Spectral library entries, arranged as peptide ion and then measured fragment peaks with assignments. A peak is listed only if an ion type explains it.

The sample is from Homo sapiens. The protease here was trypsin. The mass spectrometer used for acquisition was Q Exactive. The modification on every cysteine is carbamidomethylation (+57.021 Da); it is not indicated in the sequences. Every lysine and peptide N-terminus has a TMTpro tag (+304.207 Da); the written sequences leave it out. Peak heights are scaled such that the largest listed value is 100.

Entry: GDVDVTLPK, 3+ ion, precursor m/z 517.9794
	Peak: 451.319 / 25 (y1)
	Peak: 477.260 / 7 (b2)
	Peak: 548.371 / 100 (y2)
	Peak: 576.329 / 17 (b3)
	Peak: 691.356 / 60 (b4)
	Peak: 790.425 / 12 (b5)
	Peak: 873.462 / 42 (b6-H2O)
	Peak: 891.472 / 22 (b6)
Confidence in the match: strong

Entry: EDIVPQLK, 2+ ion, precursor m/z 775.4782
	Peak: 305.214 / 4 (cleaved tag)
	Peak: 434.261 / 7 (b1)
	Peak: 451.318 / 17 (y1)
	Peak: 549.284 / 29 (b2)
	Peak: 564.403 / 9 (y2)
	Peak: 662.367 / 29 (b3)
	Peak: 733.441 / 4 (a4)
	Peak: 761.436 / 62 (b4)
	Peak: 789.514 / 100 (y4)
	Peak: 888.584 / 13 (y5)
	Peak: 986.544 / 4 (b6)
	Peak: 1001.665 / 6 (y6)
Confidence in the match: very strong

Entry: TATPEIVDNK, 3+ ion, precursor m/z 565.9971
	Peak: 340.185 / 4 (int. PEI)
	Peak: 406.261 / 3 (b1)
	Peak: 451.318 / 22 (y1)
	Peak: 477.298 / 6 (b2)
	Peak: 560.334 / 7 (b3-H2O)
	Peak: 578.344 / 60 (b3)
	Peak: 663.361 / 11 (y3-NH3)
	Peak: 680.388 / 49 (y3)
	Peak: 779.458 / 20 (y4)
	Peak: 804.440 / 100 (b5)
	Peak: 917.522 / 31 (b6)
Confidence in the match: very strong